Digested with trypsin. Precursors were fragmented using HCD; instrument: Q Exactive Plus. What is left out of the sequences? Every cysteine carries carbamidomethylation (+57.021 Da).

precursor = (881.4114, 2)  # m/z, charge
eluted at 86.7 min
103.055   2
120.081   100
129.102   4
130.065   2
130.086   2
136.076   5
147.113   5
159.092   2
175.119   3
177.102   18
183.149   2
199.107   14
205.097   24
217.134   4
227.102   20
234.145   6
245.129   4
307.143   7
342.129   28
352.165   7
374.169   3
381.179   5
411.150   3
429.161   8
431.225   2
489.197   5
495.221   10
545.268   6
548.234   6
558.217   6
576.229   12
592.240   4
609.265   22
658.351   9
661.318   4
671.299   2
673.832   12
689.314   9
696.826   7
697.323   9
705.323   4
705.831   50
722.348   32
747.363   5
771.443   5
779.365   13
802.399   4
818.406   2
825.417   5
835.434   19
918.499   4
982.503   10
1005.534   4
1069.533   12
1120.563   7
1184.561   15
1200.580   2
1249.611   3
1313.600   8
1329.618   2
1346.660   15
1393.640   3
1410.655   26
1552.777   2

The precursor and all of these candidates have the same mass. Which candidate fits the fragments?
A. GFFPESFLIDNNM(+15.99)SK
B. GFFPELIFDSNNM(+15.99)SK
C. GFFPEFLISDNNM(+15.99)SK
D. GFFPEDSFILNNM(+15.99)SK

Answer: D

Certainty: 99%
Marked peaks: imm. F = 120.081, y12 2+ = 705.831, y6 = 722.348, int PED = 342.129, y12 = 1410.655, b2 = 205.097, y5 = 609.265, int PE = 227.102, y7 = 835.434, a2 = 177.102, y10 = 1184.561, y12-CH4SO = 1346.660, int PE-CO = 199.107, y13 2+ = 779.365, y12-CH4SO 2+ = 673.832, int PEDSF = 576.229, y9 = 1069.533, y4 = 495.221, y8 = 982.503, int PEDSFI = 689.314, y12-NH3 2+ = 697.323, y6-CH4SO = 658.351, y11 = 1313.600, int PEDS = 429.161, b3 = 352.165, y12-H2O 2+ = 696.826, y10-CH4SO = 1120.563, y2 = 234.145, y5-CH4SO = 545.268, y13-CH4SO 2+ = 747.363, y3 = 381.179, int FPED = 489.197, y1 = 147.113, y8-CH4SO = 918.499, y1-H2O = 129.102, y9-CH4SO = 1005.534, int FP-CO = 217.134, y5-NH3 = 592.240, y6-NH3 = 705.323, int FP = 245.129, y12-NH3 = 1393.640, y11-CH4SO = 1249.611, int FPE = 374.169, y4-CH4SO = 431.225, y7-NH3 = 818.406, y1-NH3 = 130.086